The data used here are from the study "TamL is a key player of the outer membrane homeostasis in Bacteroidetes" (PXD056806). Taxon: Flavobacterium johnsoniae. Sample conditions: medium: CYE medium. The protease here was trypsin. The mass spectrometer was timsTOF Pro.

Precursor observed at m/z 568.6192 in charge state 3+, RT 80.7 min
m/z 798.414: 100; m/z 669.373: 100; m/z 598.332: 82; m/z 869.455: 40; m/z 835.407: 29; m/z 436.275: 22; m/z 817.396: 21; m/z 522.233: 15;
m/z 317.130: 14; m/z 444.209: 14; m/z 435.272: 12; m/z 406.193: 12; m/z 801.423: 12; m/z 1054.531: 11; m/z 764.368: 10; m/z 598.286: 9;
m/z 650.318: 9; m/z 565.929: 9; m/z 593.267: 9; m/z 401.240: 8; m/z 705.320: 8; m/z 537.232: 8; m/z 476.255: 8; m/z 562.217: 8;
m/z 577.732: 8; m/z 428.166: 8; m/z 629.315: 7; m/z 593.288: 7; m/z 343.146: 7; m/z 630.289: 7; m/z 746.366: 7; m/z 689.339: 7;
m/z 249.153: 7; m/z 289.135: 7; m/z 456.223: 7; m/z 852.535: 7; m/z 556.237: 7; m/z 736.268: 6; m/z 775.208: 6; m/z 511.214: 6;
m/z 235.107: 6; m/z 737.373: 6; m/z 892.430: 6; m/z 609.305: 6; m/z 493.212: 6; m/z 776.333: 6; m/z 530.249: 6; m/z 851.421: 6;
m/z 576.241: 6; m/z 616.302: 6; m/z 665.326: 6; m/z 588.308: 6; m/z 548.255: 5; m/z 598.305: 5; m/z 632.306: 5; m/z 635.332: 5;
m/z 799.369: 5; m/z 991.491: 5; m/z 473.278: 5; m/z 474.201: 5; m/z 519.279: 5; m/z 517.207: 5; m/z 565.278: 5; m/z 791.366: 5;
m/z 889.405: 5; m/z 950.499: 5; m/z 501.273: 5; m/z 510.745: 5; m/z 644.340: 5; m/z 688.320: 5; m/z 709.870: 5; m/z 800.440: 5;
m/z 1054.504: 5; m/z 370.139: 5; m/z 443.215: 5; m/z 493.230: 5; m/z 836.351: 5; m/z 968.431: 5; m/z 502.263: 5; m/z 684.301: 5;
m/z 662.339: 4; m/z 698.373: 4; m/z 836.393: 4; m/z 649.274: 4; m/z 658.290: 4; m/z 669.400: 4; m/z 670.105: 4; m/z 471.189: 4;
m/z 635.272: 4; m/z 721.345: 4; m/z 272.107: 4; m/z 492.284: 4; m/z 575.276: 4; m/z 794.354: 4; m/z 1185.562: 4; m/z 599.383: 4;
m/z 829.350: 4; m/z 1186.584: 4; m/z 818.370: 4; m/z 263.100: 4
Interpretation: EIYLMNAAEAYFLR (99%)
Chemical formula: C79H118N18O22S
Theoretical neutral mass: 1702.8389 Da
Source protein: Susd and RagB outer membrane lipoprotein (SAMN05444388_10227, A0A1M5IBB6)
Location: 344-357
Precursor neutral mass: 1702.836 Da
Stretches of unproven order: E1-Y3, F12-R14
Peak annotations: int. AY (235.107), int. MNA (317.130), b3 (406.193), y3 (435.272), b4-H2O (501.273), b4 (519.279), y10 2+ (593.288), y4 (598.332), b5-H2O (632.306), b5 (650.318), y5 (669.373), b6-H2O (746.366), b6 (764.368), y6 (798.414), b7-H2O (817.396), b7-NH3 (818.370), b7 (835.407), y7 (869.455), b8-NH3 (889.405), y9 (1054.531), y10 (1185.562)